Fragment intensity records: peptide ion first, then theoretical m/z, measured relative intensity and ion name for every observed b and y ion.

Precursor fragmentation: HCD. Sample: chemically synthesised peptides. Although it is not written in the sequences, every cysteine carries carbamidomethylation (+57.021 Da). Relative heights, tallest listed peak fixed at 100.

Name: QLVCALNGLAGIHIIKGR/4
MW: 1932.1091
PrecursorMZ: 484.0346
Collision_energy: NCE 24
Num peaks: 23
232.140 1 y2
242.150 4 b2
322.207 4 y9^3
341.218 4 b3
360.235 2 y3
362.235 6 y6^2
378.908 2 y11^3
416.923 8 y12^3
447.288 28 y8^2
473.319 4 y4
482.806 100 y9^2
501.249 8 b4
531.640 6 y15^3
539.348 17 y10^2
564.663 4 y16^3
567.859 53 y11^2
572.286 38 b5
586.404 2 y5
624.880 78 y12^2
681.422 2 y13^2
685.370 9 b6
723.462 3 y6
856.435 9 b8

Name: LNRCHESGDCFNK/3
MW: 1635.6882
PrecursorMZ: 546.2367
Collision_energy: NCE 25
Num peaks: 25
147.113 11 y1
261.156 9 y2
341.166 37 b5^2
384.235 1 b3
405.687 100 b6^2
408.224 1 y3
414.171 1 y7^2
449.203 35 b7^2
477.714 6 b8^2
478.693 5 y8^2
535.228 43 b9^2
544.266 3 b4
547.222 6 y9^2
568.255 17 y4
615.243 30 b10^2
681.325 17 b5
683.282 5 y5
688.777 24 b11^2
705.288 9 y11^2
740.303 18 y6
745.799 35 b12^2
762.309 15 y12^2
810.368 4 b6
827.335 61 y7
956.378 18 y8

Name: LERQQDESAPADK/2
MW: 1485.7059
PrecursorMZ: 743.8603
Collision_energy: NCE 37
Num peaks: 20
147.113 33 y1
243.134 6 b2
262.140 63 y2
333.177 20 y3
385.693 3 b6^2
399.235 12 b3
430.230 100 y4
450.215 4 b7^2
493.731 5 b8^2
501.267 8 y5
588.299 4 y6
622.797 5 y11^2
655.352 8 b5
717.341 5 y7
770.379 55 b6
899.422 22 b7
986.454 32 b8
1057.491 80 b9
1225.581 14 b11
1340.608 32 b12

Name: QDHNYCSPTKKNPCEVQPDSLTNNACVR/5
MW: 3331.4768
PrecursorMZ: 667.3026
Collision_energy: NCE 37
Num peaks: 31
175.119 52 y1
244.093 5 b2
274.187 27 y2
329.633 6 b5^2
381.152 14 b3
409.648 4 b6^2
417.698 4 y7^2
434.218 59 y3
453.164 4 b7^2
495.195 11 b4
505.255 77 y4
524.240 6 b13^3
619.298 80 y5
620.598 4 b15^3
653.621 12 b16^3
658.258 14 b5
680.309 3 b11^2
696.307 6 b17^3
733.341 100 y6
737.331 5 b12^2
785.857 2 b13^2
834.389 84 y7
905.321 9 b7
930.422 8 y16^2
947.473 5 y8
979.928 7 b16^2
1034.505 7 y9
1043.957 3 b17^2
1103.421 3 b9
1231.516 3 b10
1473.654 2 b12

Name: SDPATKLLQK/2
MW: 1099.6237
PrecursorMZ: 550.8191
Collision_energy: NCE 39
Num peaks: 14
147.113 100 y1
203.066 20 b2
275.171 17 y2
300.119 6 b3
388.255 19 y3
401.263 11 y7^2
449.790 99 y8^2
501.340 32 y4
600.299 33 b6
629.434 18 y5
713.383 22 b7
730.482 57 y6
801.519 58 y7
898.572 21 y8

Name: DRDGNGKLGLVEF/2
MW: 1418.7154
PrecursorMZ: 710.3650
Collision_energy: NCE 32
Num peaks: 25
166.086 23 y1
272.135 16 b2
295.129 21 y2
372.175 4 b7^2
387.162 23 b3
394.197 14 y3
428.717 27 b8^2
444.184 5 b4
457.228 54 b9^2
513.770 52 b10^2
558.227 29 b5
563.304 71 b11^2
564.303 34 y5
615.248 36 b6
627.826 62 b12^2
652.852 36 y12^2
677.387 4 y6
743.343 100 b7
805.482 4 y7
856.427 52 b8
913.449 39 b9
1026.533 50 b10
1033.568 4 y10
1125.601 21 b11
1254.644 5 b12

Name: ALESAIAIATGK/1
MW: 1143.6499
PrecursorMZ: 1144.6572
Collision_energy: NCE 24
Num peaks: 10
376.219 36 y4
472.240 12 b5
489.303 27 y5
560.340 40 y6
585.324 27 b6
656.361 97 b7
769.445 100 b8
831.493 20 y9
840.483 78 b9
941.530 54 b10

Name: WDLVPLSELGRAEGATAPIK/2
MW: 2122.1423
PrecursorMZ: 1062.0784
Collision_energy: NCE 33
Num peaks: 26
147.113 16 y1
260.197 6 y2
302.114 90 b2
357.250 66 y3
415.198 100 b3
428.287 13 y4
514.266 11 b4
529.334 5 y5
600.372 1 y6
657.393 7 y7
700.381 1 y14^2
805.449 90 y16^2
854.983 11 y17^2
857.473 2 y9
911.525 23 y18^2
969.039 3 y19^2
1053.562 12 b9
1070.595 6 y11
1183.679 7 y12
1312.722 5 y13
1399.754 7 y14
1466.764 4 b13
1512.838 3 y15
1609.891 60 y16
1695.870 1 b16
1766.907 5 b17

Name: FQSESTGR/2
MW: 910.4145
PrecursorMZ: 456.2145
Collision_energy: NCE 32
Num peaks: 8
175.119 6 y1
232.140 3 y2
276.134 13 b2
333.188 2 y3
420.220 16 y4
549.263 10 y5
636.295 100 y6
764.353 10 y7

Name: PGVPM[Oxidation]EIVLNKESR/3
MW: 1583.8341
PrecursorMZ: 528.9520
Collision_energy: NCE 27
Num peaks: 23
155.081 31 b2
254.150 22 b3
260.148 2 y4^2
262.151 9 y2
317.169 2 y5^2
373.711 5 y6^2
391.194 5 y3
423.246 2 y7^2
479.788 3 y8^2
519.289 5 y4
617.827 3 y10^2
627.281 10 b6
633.331 16 y5
662.352 9 b12^2
666.353 100 y11^2
715.887 7 y12^2
740.365 9 b7
744.398 12 y13^2
746.416 16 y6
839.433 7 b8
845.484 10 y7
958.568 3 y8
1087.611 3 y9

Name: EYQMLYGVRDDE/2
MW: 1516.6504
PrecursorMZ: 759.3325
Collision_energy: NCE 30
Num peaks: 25
148.060 37 y1
263.087 54 y2
293.113 9 b2
378.114 7 y3
421.172 34 b3
427.188 2 y7^2
534.215 80 y4
549.250 1 y9^2
552.212 9 b4
570.779 1 b9^2
628.292 2 b10^2
633.284 10 y5
665.296 6 b5
690.305 76 y6
694.811 4 y11^2
828.360 4 b6
853.369 100 y7
885.381 5 b7
966.453 56 y8
984.450 18 b8
1097.493 47 y9
1140.551 100 b9
1225.552 14 y10
1370.604 18 b11
1388.615 13 y11

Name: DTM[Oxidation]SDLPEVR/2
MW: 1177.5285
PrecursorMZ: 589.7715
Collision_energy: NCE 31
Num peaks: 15
175.119 14 y1
217.082 10 b2
274.187 32 y2
364.117 11 b3
403.230 5 y3
451.149 5 b4
481.734 7 y8^2
500.283 100 y4
532.258 2 y9^2
566.176 7 b5
613.367 66 y5
679.260 2 b6
728.394 36 y6
815.426 85 y7
962.461 13 y8

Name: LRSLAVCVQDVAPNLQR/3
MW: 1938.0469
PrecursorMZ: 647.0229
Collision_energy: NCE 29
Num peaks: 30
175.119 6 y1
270.192 2 b2
303.178 3 y2
314.182 25 y5^2
320.711 3 b6^2
349.701 6 y6^2
400.726 11 b7^2
416.262 2 y3
450.260 4 b8^2
470.309 3 b4
514.289 2 b9^2
530.305 6 y4
541.346 13 b5
571.803 20 b10^2
621.337 3 b11^2
627.357 100 y5
640.414 46 b6
698.394 77 y6
797.463 29 y7
800.445 36 b7
818.946 1 b15^2
899.513 24 b8
912.490 42 y8
913.489 17 y16^2
1027.572 4 b9
1040.548 21 y9
1139.617 4 y10
1142.599 17 b10
1241.667 3 b11
1312.704 5 b12